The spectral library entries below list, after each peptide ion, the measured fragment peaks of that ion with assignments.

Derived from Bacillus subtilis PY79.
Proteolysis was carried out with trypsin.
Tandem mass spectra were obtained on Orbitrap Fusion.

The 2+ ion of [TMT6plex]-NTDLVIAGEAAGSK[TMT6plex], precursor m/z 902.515
110.072	1	?
136.076	1	?
138.055	2	?
150.095	2	?
150.111	3	?
150.123	2	?
175.119	1	?
176.160	4	?
178.235	1	?
188.160	4	?
230.171	26	cleaved tag
248.182	2	?
259.266	100	?
273.213	1	?
299.140	1	?
316.219	2	a1
317.260	1	?
327.135	1	?
344.214	5	b1
345.199	4	?
376.277	13	y1
410.172	1	?
416.236	1	?
417.268	2	a2
433.299	2	?
445.263	2	b2
463.310	2	y2
475.346	3	?
488.306	1	?
520.331	9	y3
560.290	29	b3
576.394	4	?
588.285	6	?
591.368	4	y4
645.378	1	y5-17
662.407	5	y5
673.375	18	b4
683.395	3	?
735.354	1	?
739.456	1	?
744.449	3	a5
761.396	2	?
772.443	18	b5
789.393	2	?
791.450	2	y6
798.422	2	?
836.405	2	?
848.471	8	y7
885.526	8	b6
894.003	1	prec-17^2
897.490	1	?
907.441	3	?
919.509	9	y8
956.565	3	b7
1013.587	2	b8
1032.593	7	y9
1121.538	2	?
1131.661	3	y10
1142.630	3	b9
1213.672	1	b10
1216.646	1	?
1244.748	2	y11
1628.873	1	?
1645.877	1	?
Estimated probability: 99%

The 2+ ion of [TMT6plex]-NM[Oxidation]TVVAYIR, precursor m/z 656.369
110.072	2	?
116.071	1	?
136.076	8	Imm-Y
158.093	2	y1-17
175.119	14	y1
176.160	4	?
178.230	1	?
188.160	3	?
230.171	22	cleaved tag
243.146	1	?
247.197	1	?
248.182	3	?
249.161	2	?
259.266	81	?
271.177	5	y2-17
273.213	3	?
288.204	1	y2
299.193	2	?
311.219	1	?
315.261	1	?
316.219	19	a1
330.235	2	?
334.177	1	?
337.182	1	?
343.256	2	?
344.214	7	b1
358.740	2	?
376.277	5	?
406.206	1	?
418.263	1	?
426.275	1	?
427.252	2	b2-64
434.241	3	y3-17
451.268	1	y3
474.289	2	?
505.278	2	y4-17
522.305	2	y4
528.300	4	b3-64
588.853	8	?
592.297	2	b3
599.374	2	?
615.366	1	?
615.859	4	?
621.376	3	y5
627.368	12	b4-64
677.429	2	?
689.401	1	?
691.367	3	b4
698.442	1	?
720.443	20	y6
726.437	15	b5-64
790.437	3	b5
797.474	19	b6-64
804.465	2	y7-17
821.491	8	y7
829.459	6	?
829.583	1	?
847.468	1	?
861.473	5	b6
876.497	2	?
886.528	1	?
904.527	9	y8-64
914.513	1	?
932.541	2	?
947.535	1	?
960.537	8	b7-64
969.490	1	?
1001.544	2	?
1018.570	9	?
1024.536	1	b7
1037.621	2	?
1045.578	3	?
1053.599	1	?
1055.752	1	?
1056.650	2	?
1072.583	8	?
1083.622	3	?
1089.602	56	?
1118.604	1	?
1136.599	1	?
1138.580	1	?
1153.616	10	?
1203.709	6	?
1211.725	2	?
1247.735	100	?
1296.709	5	?
1309.777	1	?
1747.003	1	?
Estimated probability: 99%

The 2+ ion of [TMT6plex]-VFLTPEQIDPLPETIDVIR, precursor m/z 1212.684
101.071	1	Imm-Q
110.071	6	?
116.071	1	?
120.081	8	Imm-F
136.076	5	?
150.094	3	?
150.116	5	?
167.082	2	?
169.134	2	?
175.119	15	y1
176.160	5	?
183.150	3	int PL-28
185.093	1	int DP-28
185.165	1	?
188.160	5	?
197.129	1	?
199.108	4	int TP
211.145	2	int PL
212.103	1	?
213.088	2	int DP
226.120	1	?
227.103	6	int PE
229.119	2	int ID
230.171	51	cleaved tag
233.165	2	int FL-28
240.099	1	?
244.130	2	?
245.182	2	?
248.181	6	?
259.268	75	?
261.160	1	int FL
262.151	2	?
271.177	2	y2-17
284.124	2	?
288.204	3	y2
301.244	24	a1
310.140	6	int TPE-18
315.178	2	?
326.171	2	int IDP
328.151	4	int TPE
328.256	2	?
329.240	37	b1
330.166	2	int TID
355.162	6	int PEQ
357.180	1	int QID
359.214	2	?
376.277	8	?
387.272	22	y3
413.242	1	?
423.226	3	int DPLP
430.252	1	?
432.319	2	?
433.299	1	?
441.236	2	int LTPE
447.313	1	?
448.314	10	a2
476.308	52	b2
485.274	2	y4-17
492.247	2	?
502.301	3	y4
538.252	1	?
546.383	2	?
556.263	10	int PETID
561.398	10	a3
565.264	1	?
583.274	4	int PEQID
589.393	35	b3
615.386	2	y5
627.337	2	?
637.320	2	?
646.414	7	?
655.332	4	int PETIDV
662.445	5	a4
664.353	2	?
672.427	4	b4-18
684.324	1	?
690.440	26	b4
716.431	9	y6
766.403	3	?
793.406	2	?
847.464	1	?
882.422	2	?
916.534	3	b6
925.496	2	y8-17
933.560	2	?
942.527	13	y8
965.460	2	?
983.465	2	?
985.484	2	?
1044.589	3	b7
1055.600	2	?
1108.642	3	?
1134.655	4	y10-18
1152.663	100	y10
1249.661	1	?
1267.697	2	y11
1272.705	4	b9
1338.325	1	?
1685.174	1	?
1734.930	3	y15
Estimated probability: 99%

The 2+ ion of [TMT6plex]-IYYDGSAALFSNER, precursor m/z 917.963
101.071	1	?
110.071	6	?
112.088	2	Imm-R-17
115.087	1	?
116.071	2	?
120.081	6	Imm-F
136.076	7	Imm-Y
158.093	3	y1-17
175.119	14	y1
176.160	7	?
183.150	1	?
188.160	9	?
198.088	1	int GSA-18
202.083	2	int SN
216.099	1	int GSA
226.119	2	?
229.168	2	?
229.187	1	?
230.171	72	cleaved tag
233.166	1	?
235.108	1	int FS
244.094	2	int NE
248.182	5	?
259.268	100	?
266.126	1	?
269.125	2	?
287.136	5	y2-17
299.140	2	?
304.163	3	y2
313.115	2	int SNE-18
315.260	25	a1
325.189	2	?
331.126	2	int SNE
342.271	1	?
343.255	23	b1
376.277	8	?
384.153	3	?
400.221	2	?
401.180	4	y3-17
402.163	3	?
405.142	1	?
418.206	2	y3
447.315	5	?
455.731	2	?
471.185	1	?
478.195	1	int FSNE
478.324	4	a2
488.212	2	y4-17
491.249	2	?
505.238	3	y4
506.319	15	b2
515.248	1	?
518.352	6	?
565.227	1	?
603.348	1	?
630.844	1	?
631.436	3	?
635.281	2	y5-17
641.388	3	a3
652.306	3	y5
669.383	5	b3
687.395	1	?
716.431	1	?
733.458	2	?
760.477	2	?
765.391	2	y6
784.411	19	b4
836.429	2	y7
841.431	5	b5
873.557	1	?
900.470	2	a6
907.468	2	y8
910.453	7	b6-18
928.464	9	b6
945.538	12	?
971.507	2	a7
981.491	2	b7-18
994.497	2	y9
999.500	12	b7
1021.512	1	?
1033.508	5	y10-18
1042.542	2	a8
1051.519	48	y10
1070.538	16	b8
1148.533	1	y11-18
1149.521	2	y11-17
1155.626	1	a9
1161.610	4	?
1166.547	10	y11
1183.621	4	b9
1329.609	7	y12
1343.722	3	?
1407.721	4	?
1492.670	8	y13
1593.873	2	?
1605.757	1	?
1659.768	2	?
1676.796	5	?
1677.790	7	?
1721.922	2	?
Estimated probability: 99%

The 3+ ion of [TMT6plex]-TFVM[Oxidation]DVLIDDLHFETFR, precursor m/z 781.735
101.071	2	?
110.072	28	Imm-H
120.081	10	Imm-F
136.076	7	?
166.062	2	?
169.134	2	?
175.119	13	y1
176.160	2	?
178.237	2	?
185.165	2	?
187.108	6	?
188.160	2	?
199.072	4	?
199.181	5	int LI-28
201.124	2	int ID-28
219.150	2	?
221.129	3	int TF-28
227.176	2	int LI
229.119	2	int ID
230.171	19	cleaved tag
248.182	4	?
249.124	3	int TF
251.151	5	int LH
257.141	5	int HF-28
259.267	45	?
263.071	10	int M[Oxidation]D
277.119	2	int FE
283.142	2	?
285.136	6	int HF
298.141	3	?
302.118	2	?
303.224	3	a1
305.162	4	y2-17
315.178	3	?
322.189	3	y2
331.219	10	b1
344.147	5	int IDD
360.157	2	int FET-18
362.139	5	int VM[Oxidation]D
366.179	3	int DLH
376.277	9	?
378.167	2	int FET
396.168	4	?
398.220	2	int LHF
406.210	3	y3-17
423.237	13	y3
423.752	3	?
447.314	2	?
450.293	8	a2
453.212	2	?
460.278	2	b2-18
467.241	2	?
478.288	33	b2
481.206	6	int DDLH
489.361	2	?
534.269	2	y4-18
534.346	3	?
549.362	17	a3
552.280	15	y4
566.296	2	?
577.357	60	b3
594.291	2	?
628.274	3	?
635.362	2	?
660.395	9	b4-64
682.322	2	y5-17
699.349	48	y5
703.433	3	?
724.393	24	b4
746.428	3	?
757.319	2	?
767.430	2	?
774.419	2	?
775.421	100	b5-64
819.383	4	y6-17
836.408	54	y6
839.420	83	b5
846.494	5	?
874.490	28	b6-64
910.494	5	a6
913.456	3	?
938.489	28	b6
949.492	34	y7
959.581	2	?
987.575	14	b7-64
1047.500	2	y8-17
1051.571	13	b7
1064.519	24	y8
1100.653	2	b8-64
1162.527	4	y9-17
1179.546	39	y9
1215.683	2	b9-64
1274.615	2	y10-18
1292.630	27	y10
1330.713	9	b10-64
1394.715	3	b10
1405.714	11	y11
2053.125	3	?
2137.219	2	?
2166.225	2	?
Estimated probability: 99%